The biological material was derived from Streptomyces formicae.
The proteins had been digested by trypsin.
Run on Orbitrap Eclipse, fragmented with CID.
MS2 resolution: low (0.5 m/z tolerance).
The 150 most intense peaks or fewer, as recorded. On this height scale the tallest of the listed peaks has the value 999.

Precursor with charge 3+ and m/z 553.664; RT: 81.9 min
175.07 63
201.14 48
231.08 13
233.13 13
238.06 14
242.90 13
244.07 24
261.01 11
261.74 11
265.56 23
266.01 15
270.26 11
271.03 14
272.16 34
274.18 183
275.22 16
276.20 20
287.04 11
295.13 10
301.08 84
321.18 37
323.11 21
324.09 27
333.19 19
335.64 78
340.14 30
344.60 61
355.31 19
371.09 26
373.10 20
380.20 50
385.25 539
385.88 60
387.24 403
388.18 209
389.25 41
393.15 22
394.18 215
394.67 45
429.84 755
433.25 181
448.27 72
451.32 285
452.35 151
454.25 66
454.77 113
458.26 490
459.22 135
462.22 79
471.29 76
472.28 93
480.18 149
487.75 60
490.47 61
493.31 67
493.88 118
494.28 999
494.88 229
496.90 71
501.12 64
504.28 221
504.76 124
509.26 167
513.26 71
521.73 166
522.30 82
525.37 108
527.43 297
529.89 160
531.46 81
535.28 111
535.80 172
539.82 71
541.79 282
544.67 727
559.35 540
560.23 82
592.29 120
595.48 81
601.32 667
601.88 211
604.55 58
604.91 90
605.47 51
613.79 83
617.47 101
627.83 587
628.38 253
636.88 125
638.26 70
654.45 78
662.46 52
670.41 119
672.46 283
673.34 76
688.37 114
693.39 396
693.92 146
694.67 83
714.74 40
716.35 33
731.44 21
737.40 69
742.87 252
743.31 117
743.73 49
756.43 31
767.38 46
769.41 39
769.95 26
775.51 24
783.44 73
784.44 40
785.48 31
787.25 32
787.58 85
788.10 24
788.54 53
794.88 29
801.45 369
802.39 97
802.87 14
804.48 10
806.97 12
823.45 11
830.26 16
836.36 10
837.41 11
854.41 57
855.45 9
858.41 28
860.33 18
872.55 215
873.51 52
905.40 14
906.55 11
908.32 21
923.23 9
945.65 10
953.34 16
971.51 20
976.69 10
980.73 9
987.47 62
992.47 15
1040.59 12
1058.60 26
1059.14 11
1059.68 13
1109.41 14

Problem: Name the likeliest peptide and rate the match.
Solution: (+304.21)-QPASVAELTAIVR - secure, 99%

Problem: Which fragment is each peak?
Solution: 494.28 (b7^2+) | 429.84 (b6^2+) | 601.32 (b3 or b9^2+) | 627.83 (b10-H2O^2+) | 559.35 (y5) | 458.26 (y4) | 387.24 (y3) | 693.39 (b11^2+) | 801.45 (y7) | 672.46 (y6) | 541.79 (b8-H2O^2+) | 742.87 (b12^2+) | 872.55 (y8) | 274.18 (y2) | 433.25 (b1) | 529.89 (y10^2+) | 459.22 (y4 iso1) | 636.88 (b10^2+) | 592.29 (b9-H2O^2+) | 670.41 (b4-H2O) | 688.37 (b4) | 802.39 (y7 iso1) | 787.58 (b5) | 613.79 (y12^2+) | 560.23 (y5 iso1) | 673.34 (y6 iso1) | 513.26 (b2-NH3) | 175.07 (y1) | 987.47 (b7) | 873.51 (y8 iso1) | 769.41 (b5-H2O) | 858.41 (b6) | 1058.60 (y10)

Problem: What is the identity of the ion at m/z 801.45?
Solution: m/z: 801.45 | Ion: y7 | Description: the last 7 residues (ELTAIVR), charge 1+

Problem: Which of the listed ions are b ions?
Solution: b1, b4, b5, b6, b7, b10, b11 and b12.

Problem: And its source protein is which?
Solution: MoxR-like ATPase (KY5_6891, A0A291QJK7), residues 263 to 275.